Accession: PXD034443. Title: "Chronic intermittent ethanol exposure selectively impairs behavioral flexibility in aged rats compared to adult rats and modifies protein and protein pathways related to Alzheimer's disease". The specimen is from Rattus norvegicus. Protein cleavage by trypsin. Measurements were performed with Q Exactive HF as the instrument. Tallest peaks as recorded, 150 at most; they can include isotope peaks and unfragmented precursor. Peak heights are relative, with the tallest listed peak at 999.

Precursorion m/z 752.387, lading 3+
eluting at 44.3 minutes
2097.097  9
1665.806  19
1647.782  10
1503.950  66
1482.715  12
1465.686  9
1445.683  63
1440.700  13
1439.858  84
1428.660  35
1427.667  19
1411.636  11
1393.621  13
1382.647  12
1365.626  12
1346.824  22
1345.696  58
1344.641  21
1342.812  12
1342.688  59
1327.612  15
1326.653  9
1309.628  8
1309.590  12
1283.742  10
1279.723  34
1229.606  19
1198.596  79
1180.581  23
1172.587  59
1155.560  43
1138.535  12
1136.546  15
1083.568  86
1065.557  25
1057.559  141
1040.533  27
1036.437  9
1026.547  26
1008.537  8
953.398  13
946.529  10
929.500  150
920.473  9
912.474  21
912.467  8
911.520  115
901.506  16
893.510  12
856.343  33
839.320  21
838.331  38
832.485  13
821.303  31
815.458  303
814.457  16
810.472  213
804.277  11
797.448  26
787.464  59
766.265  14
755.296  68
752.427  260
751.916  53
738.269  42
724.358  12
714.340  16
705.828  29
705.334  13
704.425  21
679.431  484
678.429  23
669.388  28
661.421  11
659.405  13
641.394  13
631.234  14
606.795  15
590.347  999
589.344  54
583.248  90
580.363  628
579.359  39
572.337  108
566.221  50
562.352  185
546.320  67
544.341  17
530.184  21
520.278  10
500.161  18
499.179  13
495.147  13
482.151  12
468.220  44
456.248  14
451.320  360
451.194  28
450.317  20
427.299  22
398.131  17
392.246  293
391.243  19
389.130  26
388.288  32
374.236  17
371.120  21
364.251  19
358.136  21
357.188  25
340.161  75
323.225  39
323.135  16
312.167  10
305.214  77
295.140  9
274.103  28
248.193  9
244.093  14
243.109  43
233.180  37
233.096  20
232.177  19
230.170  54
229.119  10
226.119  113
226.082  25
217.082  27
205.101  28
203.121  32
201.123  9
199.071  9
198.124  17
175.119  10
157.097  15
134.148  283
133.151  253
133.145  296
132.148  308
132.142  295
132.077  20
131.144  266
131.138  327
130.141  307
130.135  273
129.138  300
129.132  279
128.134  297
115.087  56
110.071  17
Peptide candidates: {"[+304.2071]-SPTPQNQDGDTMVEK[+304.2071]": "high"}
Mods: a TMTpro tag on the N-terminus and a TMTpro tag on K15
Matched intensity: 80%
Bonds covered: 12 of 14
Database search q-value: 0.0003
Taxon: Rattus norvegicus
Neutral mass: 2254.139 Da
Stretches of unproven order: P2-T3, P4-Q5
Marked peaks: 451.320 is y1 +K[+304.2071]; 580.363 is y2 +E; 679.431 is y3 +V; 810.472 is y4 +M; 911.520 is y5 +T; 1026.547 is y6 +D; 1083.568 is y7 +G; 1198.596 is y8 +D; 1326.653 is y9 +Q; 1440.700 is y10 +N; 1665.806 is y12 +PQ; 392.246 is b1 +[+304.2071]-S; 590.347 is b3 +PT; 815.458 is b5 +PQ; 929.500 is b6 +N; 1057.559 is b7 +Q; 1172.587 is b8 +D; 1229.606 is b9 +G; 1344.641 is b10 +D; 1445.683 is b11 +T; 661.421 is y3-H2O; 893.510 is y5-H2O; 1008.537 is y6-H2O; 1065.557 is y7-H2O; 1180.581 is y8-H2O; 1309.628 is y9-NH3; 1647.782 is y12-H2O; 572.337 is b3-H2O; 669.388 is b4-H2O; 797.448 is b5-H2O; 912.474 is b6-NH3; 1040.533 is b7-NH3; 1155.560 is b8-NH3; 1327.612 is b10-NH3; 1427.667 is b11-H2O; 1428.660 is b11-NH3; 364.251 is a1; 562.352 is a3; 787.464 is a5; 901.506 is a6; 198.124 is PQ-CO internal; 199.071 is DT-H2O internal; 201.123 is VE-CO internal; 205.101 is TM-CO internal; 217.082 is DT internal; 226.119 is PQ internal; 229.119 is VE internal; 233.096 is TM internal; 243.109 is QN internal; 244.093 is QD internal; 274.103 is GDT internal; 340.161 is PQN internal; 358.136 is NQD internal; 389.130 is DGDT internal; 468.220 is PQNQ internal; 583.248 is PQNQD internal; 305.214 is whole tag; 128.134 is tag reporter; 129.132 is tag reporter; 129.138 is tag reporter; 130.135 is tag reporter; 130.141 is tag reporter; 131.138 is tag reporter; 131.144 is tag reporter; 132.142 is tag reporter; 132.148 is tag reporter; 133.145 is tag reporter; 133.151 is tag reporter; 134.148 is tag reporter